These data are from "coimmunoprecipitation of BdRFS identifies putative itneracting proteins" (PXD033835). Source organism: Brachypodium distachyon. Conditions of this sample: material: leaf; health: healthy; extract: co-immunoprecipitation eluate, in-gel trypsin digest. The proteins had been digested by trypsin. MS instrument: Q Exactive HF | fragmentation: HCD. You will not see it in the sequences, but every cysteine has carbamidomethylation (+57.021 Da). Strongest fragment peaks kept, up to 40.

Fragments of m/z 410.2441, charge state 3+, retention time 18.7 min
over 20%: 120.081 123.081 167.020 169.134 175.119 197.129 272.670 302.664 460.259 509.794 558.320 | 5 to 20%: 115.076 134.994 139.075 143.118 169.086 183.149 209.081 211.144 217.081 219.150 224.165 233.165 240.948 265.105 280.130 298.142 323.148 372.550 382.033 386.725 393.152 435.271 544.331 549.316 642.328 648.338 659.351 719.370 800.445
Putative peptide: LPVFLDGGVRR
P(correct): 50%
Not ruled out: IPVFLDGGVRR 50%
I/L variants: identical fragment masses.
Measured neutral mass: 1227.710 Da
Annotation under the best match: immonium F at 120.081 | y1 at 175.119 | a2 at 183.149 | b2 at 211.144 | y5^2 at 272.670 | y10^3 at 372.550 | y7^2 at 386.725 | y8^2 at 460.259 | y9^2 at 509.794 | y5 at 544.331 | y10-H2O^2 at 549.316 | y10^2 at 558.320 | y6-NH3 at 642.328